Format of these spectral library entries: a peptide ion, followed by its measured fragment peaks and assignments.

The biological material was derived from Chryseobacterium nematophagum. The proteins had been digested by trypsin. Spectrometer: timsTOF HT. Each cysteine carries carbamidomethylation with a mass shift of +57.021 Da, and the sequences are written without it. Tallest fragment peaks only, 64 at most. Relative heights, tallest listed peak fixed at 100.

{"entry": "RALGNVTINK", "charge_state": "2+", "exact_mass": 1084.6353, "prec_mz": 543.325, "peakList": [[244.131, 3, "y2-NH3"], [261.154, 8, "y2"], [261.161, 2], [263.155, 2], [339.203, 4], [340.197, 2], [341.232, 2, "b3"], [342.012, 2], [348.196, 2, "b7-NH3++"], [356.712, 3, "b7++"], [357.213, 3, "y3-NH3"], [374.230, 3], [374.236, 3, "y3"], [405.209, 2], [412.767, 2], [463.238, 3], [466.732, 2], [471.766, 2], [475.291, 2, "y4"], [484.301, 3, "a5"], [484.312, 2], [495.268, 3, "b5-NH3"], [512.296, 16, "b5"], [535.271, 2], [583.367, 12, "a6"], [584.350, 2], [608.310, 5], [611.347, 3], [611.367, 19, "b6"], [628.366, 2], [640.306, 2], [651.357, 3], [651.385, 2], [667.394, 3], [668.385, 4], [678.338, 2], [679.425, 2], [682.419, 3], [684.278, 2], [684.418, 11, "a7"], [685.323, 2], [694.399, 13, "b7-H2O"], [695.383, 3, "b7-NH3"], [710.366, 3], [712.411, 49, "b7"], [753.473, 4], [781.475, 3], [797.405, 2], [797.503, 26, "a8"], [798.486, 3], [808.459, 2, "b8-NH3"], [825.464, 3], [825.492, 25, "b8"], [898.454, 5], [911.544, 2, "y9-H2O"], [912.542, 2, "y9-H2O isotope"], [921.531, 2, "b9-H2O"], [939.526, 16, "b9"], [955.539, 2], [958.539, 3], [1066.507, 4], [1067.591, 5], [1067.619, 16], [1085.647, 100, "parent"]]}
Certainty: very high

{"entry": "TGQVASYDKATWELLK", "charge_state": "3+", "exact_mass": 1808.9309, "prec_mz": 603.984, "peakList": [[287.131, 3], [287.138, 3, "b3"], [366.131, 2, "int SYD"], [369.178, 2, "b4-NH3"], [373.280, 5, "y3"], [386.204, 2, "b4"], [437.165, 3, "int ASYD"], [497.253, 3], [502.319, 2, "y4"], [502.328, 4], [531.268, 2], [536.240, 2], [539.290, 5], [552.313, 3, "y9++"], [597.980, 6, "parent-H2O+++"], [618.287, 3], [633.303, 2], [636.297, 3], [646.281, 2], [671.004, 2], [685.371, 2], [688.406, 8, "y5"], [689.330, 2, "b7-H2O"], [695.847, 2], [703.876, 2, "y12-H2O++"], [704.291, 2], [704.877, 3], [713.385, 14], [713.867, 2], [725.971, 2], [735.368, 5], [738.353, 2], [762.429, 4], [762.891, 2], [789.442, 6, "y6"], [789.460, 7], [817.437, 3, "y14-H2O++"], [837.419, 3], [846.440, 6, "y15-NH3++"], [851.423, 2], [855.443, 10], [855.459, 11], [860.476, 3], [860.487, 24, "y7"], [970.568, 2, "y8-H2O"], [988.587, 5, "y8"], [1052.460, 3], [1077.585, 4], [1103.623, 4, "y9"], [1103.629, 3], [1206.949, 3], [1231.612, 4], [1266.677, 16, "y10"], [1353.709, 39, "y11"], [1424.750, 100, "y12"], [1505.796, 6, "y13-H2O"], [1523.817, 69, "y13"], [1633.869, 11, "y14-H2O"], [1634.844, 22, "y14-NH3"], [1651.876, 20, "y14"], [1690.912, 5, "y15-H2O"], [1708.890, 35, "y15"], [1774.926, 8], [1791.933, 9]]}
Certainty: very high